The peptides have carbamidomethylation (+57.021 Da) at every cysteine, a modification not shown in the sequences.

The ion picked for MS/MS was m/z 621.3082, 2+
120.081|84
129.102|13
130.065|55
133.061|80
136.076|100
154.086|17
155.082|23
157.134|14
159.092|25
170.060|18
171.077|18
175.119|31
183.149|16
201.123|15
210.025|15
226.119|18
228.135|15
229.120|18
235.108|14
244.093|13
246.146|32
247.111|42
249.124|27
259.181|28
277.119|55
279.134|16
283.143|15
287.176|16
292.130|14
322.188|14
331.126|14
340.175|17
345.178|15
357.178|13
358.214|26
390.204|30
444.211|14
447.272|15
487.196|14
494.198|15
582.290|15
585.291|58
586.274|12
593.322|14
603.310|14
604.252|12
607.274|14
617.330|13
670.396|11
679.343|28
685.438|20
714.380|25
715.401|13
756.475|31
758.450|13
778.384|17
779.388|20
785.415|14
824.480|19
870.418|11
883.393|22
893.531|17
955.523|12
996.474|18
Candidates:
  FEIYSENILN - 99%
PTMs: none
Elemental formula: C57H84N12O19
Calculated monoisotopic mass: 1240.5976 Da
Precursor mass error: +3.4 ppm
Share of listed intensity explained: 39%
Backbone bonds with an ion: 5 of 9
Source protein: Collagen alpha-6(VI) chain (COL6A6, A6NMZ7)
Protein positions: 1254-1263
Organism: Homo sapiens
Measured neutral mass: 1240.602 Da
Specificity: one end was not made by the enzyme
Fragment assignments:
immonium F 120.081
y1 133.061
immonium Y 136.076
y2-H2O 228.135
y2-NH3 229.120
y2 246.146
a2 249.124
b2 277.119
int SEN 331.126
int ENI 357.178
b3 390.204
int SENI 444.211
y5-NH3 585.291
b7 883.393
b8 996.474

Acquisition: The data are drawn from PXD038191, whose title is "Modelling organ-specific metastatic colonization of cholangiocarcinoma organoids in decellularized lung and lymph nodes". The sample analysed here came from Homo sapiens. Sample conditions: material: decellularized lung tissue. The protein sample was treated with trypsin for digestion. Instrument: Orbitrap Fusion Lumos (fragmentation by HCD).